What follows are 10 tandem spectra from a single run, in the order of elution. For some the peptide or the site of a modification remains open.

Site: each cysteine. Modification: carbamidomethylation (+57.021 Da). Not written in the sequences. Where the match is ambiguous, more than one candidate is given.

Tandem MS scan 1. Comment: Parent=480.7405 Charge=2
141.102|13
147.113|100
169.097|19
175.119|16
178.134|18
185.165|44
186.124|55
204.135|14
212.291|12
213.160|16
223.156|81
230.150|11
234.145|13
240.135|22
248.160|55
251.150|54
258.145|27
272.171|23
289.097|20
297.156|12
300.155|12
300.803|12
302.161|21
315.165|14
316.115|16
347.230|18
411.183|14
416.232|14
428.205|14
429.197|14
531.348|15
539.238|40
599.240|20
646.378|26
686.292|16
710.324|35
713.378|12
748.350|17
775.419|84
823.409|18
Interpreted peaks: {"147.113": "y1", "223.156": "a2", "251.150": "b2", "258.145": "y2-NH3", "411.183": "b3", "539.238": "b4", "710.324": "y5", "823.409": "y6"}
Best candidate: HICQFQK (prob. 0.99)
Modified residues: only the fixed ones
Protein's organism: Rattus norvegicus
Measured neutral mass: 959.466 Da

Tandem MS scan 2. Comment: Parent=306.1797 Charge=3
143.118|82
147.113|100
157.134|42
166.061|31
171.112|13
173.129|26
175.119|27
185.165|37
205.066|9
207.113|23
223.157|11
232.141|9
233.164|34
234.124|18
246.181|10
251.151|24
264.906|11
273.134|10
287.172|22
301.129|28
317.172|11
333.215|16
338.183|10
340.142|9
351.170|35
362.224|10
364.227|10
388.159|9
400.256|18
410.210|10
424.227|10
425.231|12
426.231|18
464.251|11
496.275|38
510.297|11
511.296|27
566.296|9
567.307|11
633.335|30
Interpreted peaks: {"143.118": "a2", "147.113": "y1", "171.112": "b2", "246.181": "y2", "317.172": "y5^2", "333.215": "y3", "388.159": "int. HYS", "496.275": "y4", "633.335": "y5"}
Best candidate: AVIHYSVK (prob. 0.99)
Modified residues: none
Measured neutral mass: 915.517 Da

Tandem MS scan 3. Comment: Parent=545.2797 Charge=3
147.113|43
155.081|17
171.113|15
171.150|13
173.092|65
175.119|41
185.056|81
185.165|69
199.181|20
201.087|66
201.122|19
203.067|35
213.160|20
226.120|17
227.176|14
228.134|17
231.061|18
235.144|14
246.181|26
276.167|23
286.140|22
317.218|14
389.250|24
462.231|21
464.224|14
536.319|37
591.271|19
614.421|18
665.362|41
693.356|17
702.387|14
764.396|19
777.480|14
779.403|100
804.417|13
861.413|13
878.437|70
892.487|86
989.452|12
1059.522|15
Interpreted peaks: {"147.113": "y1", "203.067": "a2", "231.061": "b2", "246.181": "y2", "389.250": "y7^2", "614.421": "y6", "702.387": "y12^2", "777.480": "y7"}
Best candidate: DDPQTHYYVVAVVK (prob. 0.90)
Modified residues: none
Measured neutral mass: 1632.817 Da
Further peaks fit a co-eluting peptide: VINAFNDGLK (2+, m/z 545.80): b2 213.160, y3 317.218, y6 693.356, y7 764.396, y8 878.437

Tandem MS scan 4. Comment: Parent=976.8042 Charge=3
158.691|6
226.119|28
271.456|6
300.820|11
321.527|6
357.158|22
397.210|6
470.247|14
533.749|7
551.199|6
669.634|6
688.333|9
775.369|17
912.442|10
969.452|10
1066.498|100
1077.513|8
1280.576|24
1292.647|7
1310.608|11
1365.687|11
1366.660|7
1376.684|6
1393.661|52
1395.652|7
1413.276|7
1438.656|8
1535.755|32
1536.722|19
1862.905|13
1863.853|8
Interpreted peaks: {"226.119": "int. PQ", "357.158": "int. PQM", "533.749": "y11^2", "688.333": "y7", "775.369": "y8", "912.442": "y9", "969.452": "y10", "1066.498": "y11", "1077.513": "b20^2", "1280.576": "b12", "1310.608": "y13", "1393.661": "b13", "1535.755": "y15", "1862.905": "b17"}
Best candidate: DNSDRPPLQEGALPQMLPGHSGPSGTNR (prob. 0.90)
Modified residues: none
Measured neutral mass: 2927.391 Da

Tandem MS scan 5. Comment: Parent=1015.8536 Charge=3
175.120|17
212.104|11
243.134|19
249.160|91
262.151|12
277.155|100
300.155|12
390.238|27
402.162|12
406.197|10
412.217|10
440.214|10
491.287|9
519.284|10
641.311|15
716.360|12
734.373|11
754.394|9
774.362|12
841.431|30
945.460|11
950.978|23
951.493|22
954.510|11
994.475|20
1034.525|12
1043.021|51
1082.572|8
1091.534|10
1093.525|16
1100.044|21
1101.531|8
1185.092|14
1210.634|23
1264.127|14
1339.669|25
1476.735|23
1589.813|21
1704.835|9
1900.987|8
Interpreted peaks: {"175.120": "y1", "212.104": "int. NP", "243.134": "int. LE", "249.160": "a2", "262.151": "y2", "277.155": "b2", "300.155": "int. LEG", "390.238": "b3", "406.197": "int. YLE", "412.217": "y7-H2O^2", "491.287": "a4", "519.284": "b4", "641.311": "y5", "716.360": "b7-H2O", "734.373": "b7", "754.394": "y6", "841.431": "y7", "950.978": "y16^2", "954.510": "y8", "1034.525": "y18-NH3^2", "1043.021": "y18^2", "1082.572": "y9", "1091.534": "y19-NH3^2", "1100.044": "y19^2", "1185.092": "y21^2", "1210.634": "y10", "1264.127": "y23^2", "1339.669": "y11", "1476.735": "y12", "1589.813": "y13", "1704.835": "y14", "1900.987": "y16"}
Best candidate: LYLEGTGINPSPVDLHEQQLSLNQHSR (prob. 0.99)
Modified residues: none
Protein's organism: Rattus norvegicus
Measured neutral mass: 3044.539 Da

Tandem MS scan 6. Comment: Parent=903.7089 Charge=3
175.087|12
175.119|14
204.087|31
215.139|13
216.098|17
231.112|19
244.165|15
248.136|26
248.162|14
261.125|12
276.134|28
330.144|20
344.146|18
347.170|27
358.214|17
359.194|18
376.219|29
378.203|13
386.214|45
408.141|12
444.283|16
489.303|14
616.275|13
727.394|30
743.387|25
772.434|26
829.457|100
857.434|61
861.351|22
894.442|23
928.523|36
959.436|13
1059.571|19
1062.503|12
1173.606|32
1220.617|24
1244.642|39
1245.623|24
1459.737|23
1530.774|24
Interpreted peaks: {"175.119": "y1", "344.146": "b3", "386.214": "y3", "727.394": "y6", "1062.503": "y9"}
Best candidate: VEDYEPYPDDGM(+15.99)GYGDYPMLPNR (prob. 0.60) / something unlisted (prob. 0.40)
Measured neutral mass: 2708.105 Da

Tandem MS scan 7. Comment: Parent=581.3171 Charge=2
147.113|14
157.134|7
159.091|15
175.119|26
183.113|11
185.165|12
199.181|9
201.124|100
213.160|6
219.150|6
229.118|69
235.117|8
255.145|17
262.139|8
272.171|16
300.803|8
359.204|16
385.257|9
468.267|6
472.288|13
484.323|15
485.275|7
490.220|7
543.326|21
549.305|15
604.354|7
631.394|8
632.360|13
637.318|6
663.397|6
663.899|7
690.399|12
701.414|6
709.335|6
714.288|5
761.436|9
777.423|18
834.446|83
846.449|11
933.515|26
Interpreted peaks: {"175.119": "y1", "185.165": "int. LV-CO", "201.124": "a2", "213.160": "int. LV", "229.118": "b2", "255.145": "y2-NH3", "272.171": "y2", "359.204": "y3", "472.288": "y4", "543.326": "y5", "690.399": "y6", "777.423": "y7", "834.446": "y8", "933.515": "y9"}
Best candidate: DLVGSFALSPR (prob. 0.99)
Modified residues: none
Protein's organism: Rattus norvegicus
Measured neutral mass: 1160.620 Da

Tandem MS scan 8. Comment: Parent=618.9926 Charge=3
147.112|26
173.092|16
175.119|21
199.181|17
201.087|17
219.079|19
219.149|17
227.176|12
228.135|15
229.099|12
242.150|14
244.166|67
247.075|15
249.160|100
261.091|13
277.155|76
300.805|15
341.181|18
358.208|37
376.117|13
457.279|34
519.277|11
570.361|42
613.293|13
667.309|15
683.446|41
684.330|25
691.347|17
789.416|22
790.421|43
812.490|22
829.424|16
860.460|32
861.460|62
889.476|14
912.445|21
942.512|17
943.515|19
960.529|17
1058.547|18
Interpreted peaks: {"147.112": "y1", "242.150": "b2", "244.166": "y2", "341.181": "y3-NH3", "358.208": "y3", "376.117": "int. DME", "457.279": "y4", "570.361": "y5", "613.293": "b5", "667.309": "b6-NH3", "683.446": "y6", "684.330": "b6", "812.490": "y7", "912.445": "b8", "1058.547": "y9"}
Best candidate: LQEQNAIDMEIIVNPK (prob. 0.99)
Modified residues: none
Protein's organism: Rattus norvegicus
Measured neutral mass: 1853.956 Da

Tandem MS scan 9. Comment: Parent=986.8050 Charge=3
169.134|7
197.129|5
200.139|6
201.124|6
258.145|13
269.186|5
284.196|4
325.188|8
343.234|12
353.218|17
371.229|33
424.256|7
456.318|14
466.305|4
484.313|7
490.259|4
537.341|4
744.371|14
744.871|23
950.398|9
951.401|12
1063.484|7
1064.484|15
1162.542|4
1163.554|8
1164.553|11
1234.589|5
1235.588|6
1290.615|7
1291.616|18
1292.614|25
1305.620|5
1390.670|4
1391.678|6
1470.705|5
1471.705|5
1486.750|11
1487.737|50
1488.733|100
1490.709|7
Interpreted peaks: {"200.139": "a2", "1291.616": "b24^2", "1292.614": "y24^2", "1305.620": "y13", "1490.709": "y15"}
Best candidate: NIFSFYLNRDPTGQPGGELM(+15.99)LGGTDSR (prob. 0.60) / something unlisted (prob. 0.40)
Measured neutral mass: 2957.393 Da
Further peaks fit a co-eluting peptide: ISLGLPVGAVINCADNTGAK (2+, m/z 985.52): b2 201.124, b4 371.229, b5 484.313, y5 490.259, y9 950.398, y10 1063.484, y13 1290.615

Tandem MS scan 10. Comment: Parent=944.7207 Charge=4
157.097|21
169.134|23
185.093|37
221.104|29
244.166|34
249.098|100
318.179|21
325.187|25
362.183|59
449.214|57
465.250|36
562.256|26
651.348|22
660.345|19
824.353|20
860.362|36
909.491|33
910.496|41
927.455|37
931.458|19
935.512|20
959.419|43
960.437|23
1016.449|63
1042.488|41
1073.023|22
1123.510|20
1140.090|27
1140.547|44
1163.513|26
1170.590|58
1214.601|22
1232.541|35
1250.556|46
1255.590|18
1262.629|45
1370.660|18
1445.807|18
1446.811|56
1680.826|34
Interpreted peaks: {"221.104": "a2", "249.098": "b2", "362.183": "b3", "449.214": "b4", "562.256": "y5", "824.353": "y7", "931.458": "b9", "1123.510": "y9", "1262.629": "b22^2"}
Best candidate: (-17.03)-QHLSPVNTAYFQKPLLLHQGHMEWLFDSEGNR (prob. 0.90)
Modified residues: cyclisation to pyroglutamate on the N-terminus
Protein's organism: Rattus norvegicus
Measured neutral mass: 3774.854 Da

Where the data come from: In terms of species, the sample is from Rattus norvegicus. Digestion was done with trypsin. Data were collected with HCD fragmentation on Q Exactive.